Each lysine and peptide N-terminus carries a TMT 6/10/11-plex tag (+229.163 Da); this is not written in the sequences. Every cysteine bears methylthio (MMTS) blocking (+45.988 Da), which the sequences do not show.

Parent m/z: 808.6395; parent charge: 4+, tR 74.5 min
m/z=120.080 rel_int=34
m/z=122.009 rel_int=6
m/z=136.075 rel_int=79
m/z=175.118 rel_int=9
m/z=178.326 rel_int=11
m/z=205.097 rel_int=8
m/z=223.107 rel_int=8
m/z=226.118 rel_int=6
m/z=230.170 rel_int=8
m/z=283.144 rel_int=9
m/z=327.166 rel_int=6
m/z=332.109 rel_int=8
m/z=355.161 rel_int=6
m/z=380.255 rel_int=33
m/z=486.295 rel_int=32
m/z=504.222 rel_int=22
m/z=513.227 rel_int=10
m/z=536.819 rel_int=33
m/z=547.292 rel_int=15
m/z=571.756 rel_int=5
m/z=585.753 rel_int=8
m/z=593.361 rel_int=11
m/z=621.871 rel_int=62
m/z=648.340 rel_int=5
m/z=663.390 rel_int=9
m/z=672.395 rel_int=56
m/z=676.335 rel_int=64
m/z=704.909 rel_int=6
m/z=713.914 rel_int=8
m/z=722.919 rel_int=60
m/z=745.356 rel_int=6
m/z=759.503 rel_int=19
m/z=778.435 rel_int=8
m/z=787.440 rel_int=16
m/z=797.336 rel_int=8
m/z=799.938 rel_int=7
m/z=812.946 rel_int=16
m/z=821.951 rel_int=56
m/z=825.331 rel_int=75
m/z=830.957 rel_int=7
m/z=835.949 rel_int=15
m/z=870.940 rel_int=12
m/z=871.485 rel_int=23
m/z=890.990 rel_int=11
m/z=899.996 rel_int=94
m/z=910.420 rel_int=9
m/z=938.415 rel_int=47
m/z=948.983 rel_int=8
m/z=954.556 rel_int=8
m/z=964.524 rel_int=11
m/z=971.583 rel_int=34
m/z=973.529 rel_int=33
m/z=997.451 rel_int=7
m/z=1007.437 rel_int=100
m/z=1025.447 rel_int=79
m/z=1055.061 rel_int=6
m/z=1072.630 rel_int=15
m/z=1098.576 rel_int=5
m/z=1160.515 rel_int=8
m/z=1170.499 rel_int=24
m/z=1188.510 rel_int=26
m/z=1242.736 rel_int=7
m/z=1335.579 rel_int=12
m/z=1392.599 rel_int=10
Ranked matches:
- STEECLSYFGVS[Phospho]ETTGLTPDQVKR (prob. 0.80)
- STEECLSYFGVSET[Phospho]TGLTPDQVKR (prob. 0.10)
- STEECLSYFGVSETT[Phospho]GLTPDQVKR (prob. 0.10)
Positional isomers that this scan does not fully resolve.
From protein: Sarcoplasmic/endoplasmic reticulum calcium ATPase 1 (Atp2a1, Q8R429)
Location: 8-31
Explained peaks (top candidate):
imm F 120.08
imm Y 136.08
y1+ 175.12
int FG 205.10
whole tag 230.17
y4++ 380.26
y6++ 486.30
y7++ 536.82
b3+ 547.29
y8++ 593.36
y9++ 621.87
a4+ 648.34
y10-H2O++ 663.39
y10++ 672.40
b4+ 676.34
y11-H2O++ 713.91
y11++ 722.92
y4+ 759.50
y12-H2O++ 778.44
y12++ 787.44
a5+ 797.34
y13-H3PO4++ 821.95
b5+ 825.33
y13++ 870.94
y14-H3PO4++ 871.49
y15-H3PO4++ 900.00
a6+ 910.42
b6+ 938.42
y15++ 948.98
y6-NH3+ 954.56
y6+ 971.58
y16-H3PO4++ 973.53
a7+ 997.45
b7-H2O+ 1007.44
b7+ 1025.45
y17-H3PO4++ 1055.06
y7+ 1072.63
y18-H3PO4++ 1098.58
a8+ 1160.52
b8-H2O+ 1170.50
b8+ 1188.51
y9+ 1242.74
b9+ 1335.58
b10+ 1392.60

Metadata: The sample was taken from Mus musculus. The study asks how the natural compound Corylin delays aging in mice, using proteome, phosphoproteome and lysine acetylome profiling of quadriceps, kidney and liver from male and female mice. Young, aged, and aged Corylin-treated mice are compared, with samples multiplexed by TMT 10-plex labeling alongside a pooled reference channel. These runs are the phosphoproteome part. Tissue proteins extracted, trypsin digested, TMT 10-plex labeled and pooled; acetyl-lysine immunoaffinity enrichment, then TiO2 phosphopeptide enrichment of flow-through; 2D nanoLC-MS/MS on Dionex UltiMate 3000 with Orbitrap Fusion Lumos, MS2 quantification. Sample details: strain: C57BL/6J; material: quadriceps muscle; extract: TiO2 phosphopeptide enrichment (acetyl-lysine flow-through); sex: male; mixed groups: young, aged, aged + Corylin, pooled reference. The peptides come from proteins digested with trypsin. Instrument for these spectra: Orbitrap Fusion Lumos.